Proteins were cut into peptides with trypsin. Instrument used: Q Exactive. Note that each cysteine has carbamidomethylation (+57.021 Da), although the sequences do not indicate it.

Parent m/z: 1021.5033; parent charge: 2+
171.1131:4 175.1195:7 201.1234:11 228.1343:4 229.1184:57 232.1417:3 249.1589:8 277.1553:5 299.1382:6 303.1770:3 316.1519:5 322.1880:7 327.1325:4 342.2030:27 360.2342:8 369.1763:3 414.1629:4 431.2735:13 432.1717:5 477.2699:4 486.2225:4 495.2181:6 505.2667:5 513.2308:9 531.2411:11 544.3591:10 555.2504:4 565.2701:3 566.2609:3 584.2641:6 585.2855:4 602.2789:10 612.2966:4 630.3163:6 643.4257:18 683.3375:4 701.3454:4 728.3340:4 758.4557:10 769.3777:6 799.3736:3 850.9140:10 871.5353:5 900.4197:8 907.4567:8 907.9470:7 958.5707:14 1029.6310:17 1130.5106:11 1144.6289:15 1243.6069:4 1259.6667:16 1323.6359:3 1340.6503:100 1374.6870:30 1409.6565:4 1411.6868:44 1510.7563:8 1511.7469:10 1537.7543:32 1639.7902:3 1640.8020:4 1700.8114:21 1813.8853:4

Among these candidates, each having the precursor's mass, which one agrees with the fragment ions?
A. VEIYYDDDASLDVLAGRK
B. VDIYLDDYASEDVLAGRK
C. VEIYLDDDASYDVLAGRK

Pick A, VEIYYDDDASLDVLAGRK.

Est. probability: 99%
Annotation:
mz,ion
360.23,y3
431.27,y4
544.36,y5
643.43,y6
758.46,y7
871.54,y8
958.57,y9
1144.63,y11
1259.67,y12
1374.69,y13
1537.75,y14
769.38,y14++
1700.81,y15
850.91,y15++
1813.89,y16
907.46,y16++
229.12,b2
342.20,b3
505.27,b4
201.12,a2
477.27,a4
249.16,IY-CO internal
277.16,IY internal
299.14,YY-CO internal
316.15,SLD internal
327.13,YY internal
555.25,IYYD internal
Apparently also in the isolation window: VAGSSEVAPITETAYNEFR, 2+, precursor 1021.00. Ions: b2 171.11, y1 175.12, b3 228.13, y2 322.19, b6 531.24, y4 565.27, b8 701.35, y5 728.33, y6 799.37, y7 900.42, y9 1130.51, y11 1340.65, y12 1411.69, y13 1510.76, y14 1639.79